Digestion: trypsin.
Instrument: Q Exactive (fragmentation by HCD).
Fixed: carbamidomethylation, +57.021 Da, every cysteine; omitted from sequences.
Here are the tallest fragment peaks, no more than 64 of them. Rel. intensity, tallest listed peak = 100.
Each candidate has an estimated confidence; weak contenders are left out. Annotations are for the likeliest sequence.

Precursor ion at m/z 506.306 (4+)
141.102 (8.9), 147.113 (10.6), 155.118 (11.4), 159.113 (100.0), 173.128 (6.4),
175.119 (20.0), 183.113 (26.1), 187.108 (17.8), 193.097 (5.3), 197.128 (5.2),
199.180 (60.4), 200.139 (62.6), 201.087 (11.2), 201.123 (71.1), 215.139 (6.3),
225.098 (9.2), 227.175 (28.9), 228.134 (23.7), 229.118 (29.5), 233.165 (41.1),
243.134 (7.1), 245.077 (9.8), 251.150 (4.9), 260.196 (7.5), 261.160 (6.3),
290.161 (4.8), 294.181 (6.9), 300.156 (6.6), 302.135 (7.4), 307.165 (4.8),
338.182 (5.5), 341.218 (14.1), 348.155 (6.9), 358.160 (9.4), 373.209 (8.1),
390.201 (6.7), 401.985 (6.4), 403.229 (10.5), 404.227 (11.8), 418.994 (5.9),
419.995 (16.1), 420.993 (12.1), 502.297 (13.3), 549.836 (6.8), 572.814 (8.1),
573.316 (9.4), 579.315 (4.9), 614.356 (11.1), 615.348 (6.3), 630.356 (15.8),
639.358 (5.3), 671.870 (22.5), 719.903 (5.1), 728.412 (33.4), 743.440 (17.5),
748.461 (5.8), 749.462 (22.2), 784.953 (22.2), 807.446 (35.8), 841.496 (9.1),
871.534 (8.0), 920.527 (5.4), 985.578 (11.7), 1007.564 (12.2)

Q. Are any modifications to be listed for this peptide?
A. No, none to report.

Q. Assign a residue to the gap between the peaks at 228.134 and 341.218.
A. The gap comes to 113.084. The residue that fits is leucine or isoleucine (L/I), residue mass 113.084.

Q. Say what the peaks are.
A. 147.113: y1 | 373.209: y3 | 187.108: y3²⁺ | 630.356: y5 | 743.440: y6 | 871.534: y7 | 985.578: y8 | 549.836: y9²⁺ | 614.356: y10²⁺ | 671.870: y11²⁺ | 728.412: y12²⁺ | 784.953: y13²⁺ | 841.496: y14²⁺ | 228.134: b2 | 341.218: b3 | 307.165: y5-NH3²⁺ | 719.903: y12-NH3²⁺ | 200.139: a2 | 358.160: int. IDE

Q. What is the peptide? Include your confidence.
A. NLILIIDELNKITRPEK
Reliability: almost certain, 99%
Looks chimeric with: SVDLAEFIHSIPAHVLDR, charge 4, m/z 505.52; its peaks: 175.119: y1 | 302.135: b3 | 403.229: y3 | 502.297: y4 | 639.358: y5 | 807.446: y7 | 920.527: y8 | 1007.564: y9